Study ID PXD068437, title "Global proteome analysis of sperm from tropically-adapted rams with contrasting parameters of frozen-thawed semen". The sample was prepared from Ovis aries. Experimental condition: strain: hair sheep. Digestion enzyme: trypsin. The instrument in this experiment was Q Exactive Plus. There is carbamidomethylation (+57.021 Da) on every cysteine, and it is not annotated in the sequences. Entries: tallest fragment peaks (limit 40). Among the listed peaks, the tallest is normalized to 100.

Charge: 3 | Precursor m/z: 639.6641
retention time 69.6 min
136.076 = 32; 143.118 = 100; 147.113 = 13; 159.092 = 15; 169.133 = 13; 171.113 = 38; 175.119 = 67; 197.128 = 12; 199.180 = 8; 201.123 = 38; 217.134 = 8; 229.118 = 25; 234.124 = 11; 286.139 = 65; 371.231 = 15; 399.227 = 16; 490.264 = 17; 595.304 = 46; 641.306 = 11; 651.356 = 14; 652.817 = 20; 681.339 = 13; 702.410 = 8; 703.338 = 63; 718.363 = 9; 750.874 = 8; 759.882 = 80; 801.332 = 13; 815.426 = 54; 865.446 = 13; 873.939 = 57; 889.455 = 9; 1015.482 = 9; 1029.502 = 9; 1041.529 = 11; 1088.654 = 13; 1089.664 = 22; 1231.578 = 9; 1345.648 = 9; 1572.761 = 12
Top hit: GIDILTDMSRPVELSDR, probability 0.99
Chemical formula: C80H137N23O29S; Theoretical neutral mass: 1915.9673 Da; Mass error: +1.6 ppm; Matched intensity: 74%; Backbone bonds with an ion: 9 of 16; Precursor neutral mass: 1915.970 Da; Residues whose order the peaks leave open: G1-I2, M8-R10, P11-E13, L14-D16
Peak assignments:
143.12  a2
169.13  PV-CO internal
171.11  b2
175.12  y1
197.13  PV internal
201.12  LS internal
229.12  ID internal
286.14  b3
371.23  a4
399.23  b4
490.26  y4
595.30  y10^2+
652.82  y11^2+
703.34  y12^2+
750.87  y13-H2O^2+
759.88  y13^2+
815.43  y7
873.94  y15^2+
1041.53  y9-NH3